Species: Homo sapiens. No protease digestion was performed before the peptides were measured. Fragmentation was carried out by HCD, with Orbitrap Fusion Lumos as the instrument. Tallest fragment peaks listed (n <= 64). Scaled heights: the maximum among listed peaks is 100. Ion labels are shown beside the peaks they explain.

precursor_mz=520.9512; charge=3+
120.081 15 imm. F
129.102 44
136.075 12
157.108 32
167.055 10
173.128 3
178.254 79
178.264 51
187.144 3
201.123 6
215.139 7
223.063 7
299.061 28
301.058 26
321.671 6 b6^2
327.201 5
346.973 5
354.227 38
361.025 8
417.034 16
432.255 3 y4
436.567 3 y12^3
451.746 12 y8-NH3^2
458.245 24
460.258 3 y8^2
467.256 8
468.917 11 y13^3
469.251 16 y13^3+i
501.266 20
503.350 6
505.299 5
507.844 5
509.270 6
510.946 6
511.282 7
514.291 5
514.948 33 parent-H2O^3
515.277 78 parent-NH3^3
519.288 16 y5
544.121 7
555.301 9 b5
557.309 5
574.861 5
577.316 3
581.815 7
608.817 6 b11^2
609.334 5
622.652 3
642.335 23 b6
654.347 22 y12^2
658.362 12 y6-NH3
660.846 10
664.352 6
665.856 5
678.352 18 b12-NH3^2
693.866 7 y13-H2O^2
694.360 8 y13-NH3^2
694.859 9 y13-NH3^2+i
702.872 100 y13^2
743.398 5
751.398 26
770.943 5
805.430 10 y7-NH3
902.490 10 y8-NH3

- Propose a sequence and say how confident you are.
  RPPGFSPFRSSRIG
Chance of being right: 0.99